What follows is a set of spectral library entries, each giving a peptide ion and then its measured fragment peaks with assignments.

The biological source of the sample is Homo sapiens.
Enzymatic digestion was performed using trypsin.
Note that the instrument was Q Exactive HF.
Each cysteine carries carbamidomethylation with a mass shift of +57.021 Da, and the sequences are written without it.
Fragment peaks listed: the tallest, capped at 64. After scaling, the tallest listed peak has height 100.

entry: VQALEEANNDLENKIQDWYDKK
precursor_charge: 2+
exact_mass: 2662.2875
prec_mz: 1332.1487
mz: [186.076, 204.087, 226.118, 228.134, 244.130, 257.197, 275.207, 299.171, 313.188, 314.172, 366.139, 384.259, 390.234, 412.259, 443.213, 541.299, 542.289, 553.297, 670.336, 712.391, 739.376, 825.476, 854.405, 964.447, 965.439, 982.463, 1013.586, 1084.494, 1095.542, 1218.580, 1223.638, 1268.606, 1314.645, 1315.126, 1323.147, 1323.636, 1326.611, 1337.690, 1466.734, 1467.719, 1569.735, 1579.811, 1581.777, 1663.827, 1664.818, 1665.796, 1681.843, 1694.846, 1792.857, 1808.904, 1809.883, 1810.861, 1848.808, 1905.877, 1906.869, 1907.902, 1922.937, 1924.921, 1976.914, 1993.947, 2105.973, 2122.959, 2252.045, 2389.083]
RelativeIntensity: [15, 45, 8, 43, 10, 14, 99, 72, 7, 8, 33, 9, 27, 13, 7, 14, 7, 28, 13, 8, 100, 8, 37, 9, 19, 40, 7, 16, 32, 14, 18, 10, 11, 14, 19, 54, 8, 28, 14, 12, 7, 38, 10, 7, 9, 8, 22, 15, 7, 18, 29, 20, 7, 8, 11, 9, 20, 50, 9, 20, 8, 12, 9, 28]
annotation: [null, null, null, "b2", "internal DK", "y2-H2O", "y2", "b3", "internal QAL", "internal ALE", null, "a4", "y3", "b4", "internal ALEE", "b5", null, "y4", "b6", null, "y5", null, "y6", "y7-H2O", "y7-NH3", "y7", null, "b10", "y8", "y20++", "y9", null, null, null, "precursor-H2O++", "precursor-NH3++", "b12", "y10", "y11", null, null, "y12", null, "b15-H2O", "b15-NH3", null, "b15", "y13", "b16-NH3", "y14", "b16", null, null, "y15-NH3", "y15-NH3 13C", "b17-NH3", "y15", "b17", "y16-NH3", "y16", "y17-NH3", null, "y18", "b20"]
ID confidence: near certain, 99%

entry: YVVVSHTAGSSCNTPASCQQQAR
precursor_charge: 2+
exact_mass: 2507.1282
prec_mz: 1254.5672
mz: [175.118, 191.274, 204.085, 217.685, 263.138, 362.208, 420.721, 685.360, 710.410, 786.412, 839.441, 857.452, 877.383, 940.444, 972.511, 1001.487, 1045.479, 1052.459, 1073.980, 1246.049, 1420.596, 1455.693, 1463.672, 1507.653, 1594.683, 1651.669, 1722.722, 1723.699, 1725.734, 1823.769, 1825.781, 1960.797, 2047.884, 2048.861, 2049.903]
RelativeIntensity: [21, 13, 17, 33, 30, 34, 13, 22, 16, 28, 17, 19, 24, 100, 23, 15, 90, 23, 17, 24, 17, 18, 25, 23, 20, 47, 54, 20, 18, 49, 21, 27, 25, 41, 17]
annotation: ["y1", null, null, null, "b2", "b3", null, "b6", null, "b7", "b8-H2O", "b8", "y7", null, null, "b10", "y9", null, "y20++", "precursor-NH3++", "y12", null, "b14", "y13", "y14", "y15", "y16", null, null, "y17", null, "y18", "y19", null, null]
ID confidence: near certain, 99%

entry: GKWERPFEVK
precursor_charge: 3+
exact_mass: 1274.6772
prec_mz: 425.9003
mz: [101.108, 102.055, 110.072, 120.081, 129.102, 130.065, 130.086, 133.043, 136.076, 139.087, 141.102, 147.113, 155.070, 155.082, 157.134, 159.091, 169.097, 173.093, 175.119, 183.150, 185.166, 186.124, 201.124, 211.009, 211.145, 215.140, 228.171, 229.120, 240.135, 242.115, 244.166, 246.181, 258.145, 276.156, 303.215, 318.193, 336.203, 389.239, 402.248, 446.250, 452.747, 453.257, 472.228, 501.314, 502.329, 515.760, 519.289, 530.268, 537.279, 545.788, 556.272, 557.278, 599.377, 619.344, 632.375, 659.314, 676.339, 703.411, 716.356, 817.396, 845.394, 916.468, 944.457, 1030.517]
RelativeIntensity: [2, 7, 3, 7, 100, 2, 19, 2, 3, 3, 4, 25, 6, 2, 4, 6, 5, 2, 4, 2, 2, 11, 3, 4, 3, 2, 2, 2, 3, 2, 2, 16, 4, 3, 2, 2, 3, 4, 2, 3, 3, 2, 3, 7, 2, 2, 4, 2, 2, 14, 2, 2, 5, 2, 3, 4, 2, 4, 2, 3, 20, 3, 5, 2]
annotation: ["imm K", "imm E", null, "imm F", "y1-H2O", null, "y1-NH3", null, null, null, null, "y1", null, null, null, "imm W", "b2-NH3", null, null, null, null, "b2", null, null, null, null, "y2-H2O", null, null, null, null, "y2", null, null, null, null, null, null, null, null, "y7++", null, "internal WER", null, null, "b8++", null, null, "y8-NH3++", "y8++", null, null, null, "y5", null, null, null, null, null, null, null, null, null, "b8"]
ID confidence: near certain, 99%